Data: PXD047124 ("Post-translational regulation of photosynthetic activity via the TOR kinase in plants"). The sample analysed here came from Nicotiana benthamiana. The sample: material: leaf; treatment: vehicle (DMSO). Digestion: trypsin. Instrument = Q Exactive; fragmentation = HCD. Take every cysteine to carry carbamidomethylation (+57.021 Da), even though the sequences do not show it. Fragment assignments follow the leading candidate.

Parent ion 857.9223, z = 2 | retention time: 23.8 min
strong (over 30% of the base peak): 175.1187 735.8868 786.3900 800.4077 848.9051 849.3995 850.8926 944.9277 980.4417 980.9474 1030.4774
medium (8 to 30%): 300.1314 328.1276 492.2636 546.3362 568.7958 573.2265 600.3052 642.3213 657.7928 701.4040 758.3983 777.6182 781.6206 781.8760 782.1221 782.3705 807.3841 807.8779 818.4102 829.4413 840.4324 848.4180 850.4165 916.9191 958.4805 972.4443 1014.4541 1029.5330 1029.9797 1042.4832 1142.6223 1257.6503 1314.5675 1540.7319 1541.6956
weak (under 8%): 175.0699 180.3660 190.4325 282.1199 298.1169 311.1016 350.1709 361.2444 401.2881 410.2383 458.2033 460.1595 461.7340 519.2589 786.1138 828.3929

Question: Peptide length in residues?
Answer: 15 residues long.

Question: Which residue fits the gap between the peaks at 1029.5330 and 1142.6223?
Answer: The spacing comes out at 113.0893. That corresponds to leucine or isoleucine (L/I), residue mass 113.0841.

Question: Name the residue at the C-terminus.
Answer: Arginine [R].

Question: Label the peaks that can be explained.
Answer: 175.12 [y1 +R]; 401.29 [y3 +II]; 701.40 [y6 +GNE]; 958.48 [y8 +QE]; 1029.53 [y9 +A]; 1142.62 [y10 +L]; 1257.65 [y11 +D]; 735.89 [y13^2 +GR]; 800.41 [y14^2 +E]; 458.20 [b4]; 573.23 [b5 +D]; 1014.45 [b9]; 1314.57 [b12 +GNE]; 657.79 [b12^2]; 1540.73 [b14 +II]; 848.91 [precursor-H2O^2]; 849.40 [precursor-NH3^2]

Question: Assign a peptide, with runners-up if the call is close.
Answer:
  N(deam)EGRDLAQEGNEIIR, probability 0.99

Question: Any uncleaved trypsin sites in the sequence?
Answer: 1 found, after R4.

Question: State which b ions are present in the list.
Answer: b4, b5, b9, b12 and b14.

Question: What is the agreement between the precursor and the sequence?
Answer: The mass error is +1.1 ppm, as the calculated m/z is 857.9214.